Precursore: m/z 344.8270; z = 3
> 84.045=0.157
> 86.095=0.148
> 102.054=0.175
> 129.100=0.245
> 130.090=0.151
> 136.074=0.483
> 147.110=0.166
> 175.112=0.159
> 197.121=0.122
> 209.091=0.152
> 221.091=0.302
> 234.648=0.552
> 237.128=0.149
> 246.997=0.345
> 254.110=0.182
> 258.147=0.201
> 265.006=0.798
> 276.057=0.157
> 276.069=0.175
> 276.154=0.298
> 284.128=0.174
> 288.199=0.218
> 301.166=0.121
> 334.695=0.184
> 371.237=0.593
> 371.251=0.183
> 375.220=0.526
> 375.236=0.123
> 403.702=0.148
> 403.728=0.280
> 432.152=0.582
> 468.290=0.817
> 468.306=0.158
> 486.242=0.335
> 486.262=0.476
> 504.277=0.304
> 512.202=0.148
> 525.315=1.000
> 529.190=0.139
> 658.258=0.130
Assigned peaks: [(84.045, "immonium E-H2O"), (102.054, "immonium E"), (258.147, "y2-H2O"), (276.069, "b2"), (276.154, "y2"), (301.166, "y5^2+"), (375.220, "y3"), (432.152, "b4"), (486.262, "y4-H2O"), (658.258, "b6")]
Interpretation: DC(+57.02)VGPEVEK
Reliability: 0.90
Other possibilities: none in contention
Modified residues: carbamidomethylation on C2; Elemental formula: C42H69N11O17S; Explained intensity: 24%; Bond coverage: 4 of 8; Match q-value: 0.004; Protein: Phosphoglycerate kinase 1 (PGK1, P00558); Location: 98-106; Taxon: Homo sapiens; Precursor neutral mass: 1031.459 Da; Order not shown by the fragments: D1-C2, V3-G4, P5-E6, E8-K9

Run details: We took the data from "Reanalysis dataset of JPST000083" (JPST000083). This one is from Homo sapiens. Sample conditions: strain: 414C2 induced pluripotent stem cell line; material: cells. Proteolytic enzyme: trypsin. Acquisition instrument: TripleTOF 5600.